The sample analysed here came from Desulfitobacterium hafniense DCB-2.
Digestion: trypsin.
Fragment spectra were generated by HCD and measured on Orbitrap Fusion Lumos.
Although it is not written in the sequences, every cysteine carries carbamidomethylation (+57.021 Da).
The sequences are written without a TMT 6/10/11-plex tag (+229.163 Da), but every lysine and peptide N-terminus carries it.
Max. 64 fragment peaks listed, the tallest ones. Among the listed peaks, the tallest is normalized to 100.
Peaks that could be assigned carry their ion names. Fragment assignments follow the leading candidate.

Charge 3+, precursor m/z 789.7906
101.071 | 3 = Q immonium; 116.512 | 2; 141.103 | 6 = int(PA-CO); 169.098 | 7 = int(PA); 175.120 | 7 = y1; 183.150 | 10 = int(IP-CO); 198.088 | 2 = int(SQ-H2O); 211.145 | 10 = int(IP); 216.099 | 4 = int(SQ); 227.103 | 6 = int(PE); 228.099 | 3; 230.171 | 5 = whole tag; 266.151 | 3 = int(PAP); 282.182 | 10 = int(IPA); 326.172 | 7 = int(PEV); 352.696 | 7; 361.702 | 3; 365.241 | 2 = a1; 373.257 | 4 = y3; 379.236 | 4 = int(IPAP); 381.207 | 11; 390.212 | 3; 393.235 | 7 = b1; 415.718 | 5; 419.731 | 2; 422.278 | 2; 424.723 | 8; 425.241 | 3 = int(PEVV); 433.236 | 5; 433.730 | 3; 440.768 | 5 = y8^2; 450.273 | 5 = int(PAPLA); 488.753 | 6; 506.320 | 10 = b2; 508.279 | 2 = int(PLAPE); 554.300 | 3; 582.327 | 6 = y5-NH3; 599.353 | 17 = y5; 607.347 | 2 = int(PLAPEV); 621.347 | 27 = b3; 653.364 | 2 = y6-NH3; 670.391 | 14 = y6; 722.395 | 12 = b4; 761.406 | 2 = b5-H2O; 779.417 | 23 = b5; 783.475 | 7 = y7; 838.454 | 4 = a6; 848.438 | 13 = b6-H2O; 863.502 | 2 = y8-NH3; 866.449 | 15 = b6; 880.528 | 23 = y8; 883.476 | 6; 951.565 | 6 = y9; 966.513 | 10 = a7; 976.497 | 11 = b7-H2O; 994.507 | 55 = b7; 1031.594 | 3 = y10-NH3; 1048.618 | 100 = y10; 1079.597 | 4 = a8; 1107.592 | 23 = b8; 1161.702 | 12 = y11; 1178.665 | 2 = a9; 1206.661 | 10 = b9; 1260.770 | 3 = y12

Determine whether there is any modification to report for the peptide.
Modifications to report: none.

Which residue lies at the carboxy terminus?
Residue: arginine (R).

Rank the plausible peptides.
#1 YIDTGSQLVIPAPLAPEVVR | 0.99

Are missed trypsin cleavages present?
There are none.

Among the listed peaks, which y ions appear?
y1, y3, y5, y6, y7, y8, y9, y10, y11 and y12.

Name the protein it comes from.
D-alanine--D-alanine ligase (ddl, B8FWD5), residues 258 to 277.

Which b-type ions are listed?
b1, b2, b3, b4, b5, b6, b7, b8 and b9.